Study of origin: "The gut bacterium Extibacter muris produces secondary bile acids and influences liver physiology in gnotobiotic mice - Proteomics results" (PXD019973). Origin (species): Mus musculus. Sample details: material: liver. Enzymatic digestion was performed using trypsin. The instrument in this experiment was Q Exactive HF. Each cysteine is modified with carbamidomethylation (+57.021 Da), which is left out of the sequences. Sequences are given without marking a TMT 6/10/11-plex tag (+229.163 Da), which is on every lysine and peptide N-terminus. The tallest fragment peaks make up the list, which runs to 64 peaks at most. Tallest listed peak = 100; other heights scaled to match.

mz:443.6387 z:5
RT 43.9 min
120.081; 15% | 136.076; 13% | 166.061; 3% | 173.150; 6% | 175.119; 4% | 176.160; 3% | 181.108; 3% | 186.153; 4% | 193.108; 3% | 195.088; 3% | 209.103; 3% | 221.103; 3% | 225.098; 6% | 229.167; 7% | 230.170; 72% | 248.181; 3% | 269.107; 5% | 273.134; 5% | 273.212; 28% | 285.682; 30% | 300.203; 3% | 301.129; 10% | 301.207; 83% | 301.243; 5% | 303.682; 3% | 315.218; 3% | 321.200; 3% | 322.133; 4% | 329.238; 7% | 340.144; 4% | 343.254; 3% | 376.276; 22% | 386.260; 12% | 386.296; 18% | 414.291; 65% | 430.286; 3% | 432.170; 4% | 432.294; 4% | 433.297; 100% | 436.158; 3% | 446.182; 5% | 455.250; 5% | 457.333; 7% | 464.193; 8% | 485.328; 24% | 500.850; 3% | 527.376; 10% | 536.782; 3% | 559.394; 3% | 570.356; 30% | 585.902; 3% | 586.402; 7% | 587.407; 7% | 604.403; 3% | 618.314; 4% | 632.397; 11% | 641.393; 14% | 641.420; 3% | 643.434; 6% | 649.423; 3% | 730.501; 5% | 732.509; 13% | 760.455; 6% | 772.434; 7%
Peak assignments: {"y1 +K": 376.276, "y2 +G": 433.297, "y3 +H": 570.356, "y3++": 285.682, "y4 +A": 641.393, "y4++": 321.200, "y5 +M": 772.434, "y6++ +H": 455.250, "y7++ +Y": 536.782, "y8++ +Y": 618.314, "b1 +A": 301.207, "b2 +L": 414.291, "b3 +L": 527.376, "b4 +N": 641.420, "a1": 273.212, "a2": 386.296, "internal-AH-CO": 181.108, "internal-HG": 195.088, "internal-AH": 209.103, "internal-SH": 225.098, "internal-HM": 269.107, "internal-HY-CO": 273.134, "internal-HY": 301.129, "internal-HMA": 340.144, "internal-YHM": 432.170, "internal-HYY": 464.193, "imm Y": 136.076, "whole tag": 230.170}
First choice: ALLNNSHYYHMAHGK
How sure: almost certain
Modified residues: only the fixed ones; Matched intensity: 73%; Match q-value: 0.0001; From protein: Dihydrolipoyl dehydrogenase, mitochondrial (Dld, O08749); Position in protein: 90-104; Measured neutral mass: 2213.157 Da; Residues whose order the peaks leave open: N5-H7